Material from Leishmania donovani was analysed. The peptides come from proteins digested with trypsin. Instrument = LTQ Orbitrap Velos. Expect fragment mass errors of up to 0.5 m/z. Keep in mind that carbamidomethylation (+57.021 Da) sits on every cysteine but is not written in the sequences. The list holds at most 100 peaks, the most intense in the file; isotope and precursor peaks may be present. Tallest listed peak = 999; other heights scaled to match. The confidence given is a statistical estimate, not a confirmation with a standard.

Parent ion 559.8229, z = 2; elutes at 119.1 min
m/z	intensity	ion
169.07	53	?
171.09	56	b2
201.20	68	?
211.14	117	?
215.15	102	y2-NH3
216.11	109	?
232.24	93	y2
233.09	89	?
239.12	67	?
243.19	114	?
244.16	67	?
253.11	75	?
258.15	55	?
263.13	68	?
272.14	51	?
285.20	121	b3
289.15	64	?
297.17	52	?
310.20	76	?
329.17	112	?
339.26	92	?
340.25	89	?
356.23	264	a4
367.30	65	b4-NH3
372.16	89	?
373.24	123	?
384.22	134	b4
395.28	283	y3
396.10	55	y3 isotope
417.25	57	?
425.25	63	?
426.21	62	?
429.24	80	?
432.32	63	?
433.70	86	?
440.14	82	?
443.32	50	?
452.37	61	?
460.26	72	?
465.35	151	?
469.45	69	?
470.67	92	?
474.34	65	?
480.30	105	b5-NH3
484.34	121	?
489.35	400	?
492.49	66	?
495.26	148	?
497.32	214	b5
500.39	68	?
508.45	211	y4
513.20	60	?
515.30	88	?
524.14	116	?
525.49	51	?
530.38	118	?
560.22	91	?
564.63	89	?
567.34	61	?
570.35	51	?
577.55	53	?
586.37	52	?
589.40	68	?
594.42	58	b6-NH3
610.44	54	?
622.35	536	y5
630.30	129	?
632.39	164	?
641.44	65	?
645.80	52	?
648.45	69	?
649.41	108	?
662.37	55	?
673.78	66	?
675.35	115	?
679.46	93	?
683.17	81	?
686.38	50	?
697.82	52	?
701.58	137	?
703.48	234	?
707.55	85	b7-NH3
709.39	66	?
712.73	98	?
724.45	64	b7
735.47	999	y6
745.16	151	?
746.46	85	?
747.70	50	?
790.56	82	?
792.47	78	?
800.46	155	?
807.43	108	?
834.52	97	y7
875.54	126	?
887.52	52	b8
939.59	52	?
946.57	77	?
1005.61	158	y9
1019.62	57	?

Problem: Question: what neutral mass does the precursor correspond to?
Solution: From (m/z − 1.00728) × 2 we get 1117.631 Da.

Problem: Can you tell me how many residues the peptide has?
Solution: Peptide length = 10 residues.

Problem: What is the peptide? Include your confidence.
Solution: IGNVLNLYGR [high, 99%]

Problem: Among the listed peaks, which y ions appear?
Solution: y2, y3, y4, y5, y6, y7 and y9.